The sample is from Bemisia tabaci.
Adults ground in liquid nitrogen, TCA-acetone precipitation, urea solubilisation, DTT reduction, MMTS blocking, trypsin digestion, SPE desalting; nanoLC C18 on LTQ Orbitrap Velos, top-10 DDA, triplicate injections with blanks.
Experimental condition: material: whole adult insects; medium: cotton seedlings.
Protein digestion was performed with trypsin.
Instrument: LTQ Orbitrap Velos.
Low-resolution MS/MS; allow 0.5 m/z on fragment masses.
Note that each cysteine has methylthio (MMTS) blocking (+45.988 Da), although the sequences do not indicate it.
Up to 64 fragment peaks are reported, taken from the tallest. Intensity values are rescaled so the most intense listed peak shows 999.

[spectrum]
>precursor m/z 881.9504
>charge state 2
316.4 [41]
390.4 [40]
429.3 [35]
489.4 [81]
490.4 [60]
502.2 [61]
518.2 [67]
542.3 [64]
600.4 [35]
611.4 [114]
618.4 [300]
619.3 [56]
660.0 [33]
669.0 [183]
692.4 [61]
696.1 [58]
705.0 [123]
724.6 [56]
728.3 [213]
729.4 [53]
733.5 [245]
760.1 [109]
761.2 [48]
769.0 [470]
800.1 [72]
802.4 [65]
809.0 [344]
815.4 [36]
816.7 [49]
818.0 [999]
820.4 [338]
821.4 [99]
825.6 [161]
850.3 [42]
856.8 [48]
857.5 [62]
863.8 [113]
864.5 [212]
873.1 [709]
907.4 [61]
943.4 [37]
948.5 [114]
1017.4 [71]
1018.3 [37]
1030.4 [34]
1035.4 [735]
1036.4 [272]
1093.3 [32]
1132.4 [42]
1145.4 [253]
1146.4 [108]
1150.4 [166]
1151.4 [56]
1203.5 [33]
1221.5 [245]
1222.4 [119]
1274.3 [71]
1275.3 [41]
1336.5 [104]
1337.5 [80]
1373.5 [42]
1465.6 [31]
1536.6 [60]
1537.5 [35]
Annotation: 1035.4 is y9 | 873.1 is prec-18^2 | 769.0 is y14^2 | 809.0 is b15^2 | 820.4 is y7 | 618.4 is y5 | 1036.4 is y9 M+1 | 1145.4 is b11 | 733.5 is y6 or y13^2 | 1221.5 is y11 | 728.3 is b7 | 669.0 is y12^2 | 1150.4 is y10 | 825.6 is y15^2 | 1222.4 is y11 M+1 | 948.5 is y8 | 611.4 is y11^2 | 1146.4 is b11 M+1 | 1336.5 is y12 | 821.4 is y7 M+1 | 489.4 is y4 | 1337.5 is y12 M+1 | 1274.3 is b12 | 1017.4 is y9-18 | 518.2 is y9^2 | 802.4 is y7-18 | 542.3 is b5 | 1536.6 is y14 | 619.3 is y5 M+1 | 1151.4 is y10 M+1 | 729.4 is b7 M+1 | 1132.4 is y10-18 | 1373.5 is b13 | 1275.3 is b12 M+1 | 943.4 is b9 | 815.4 is b8 | 600.4 is y5-18 | 1537.5 is y14 M+1 | 1030.4 is b10 | 1203.5 is y11-18 | 1465.6 is y13
Top hit: LLAEDADSKSDEVSRK (confidence 90%)
Chemical formula: C72H123N21O30
Error: +6.7 ppm
Bonds covered: 14 of 15
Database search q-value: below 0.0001
Precursor neutral mass: 1761.886 Da
Stretches of unproven order: S14-R15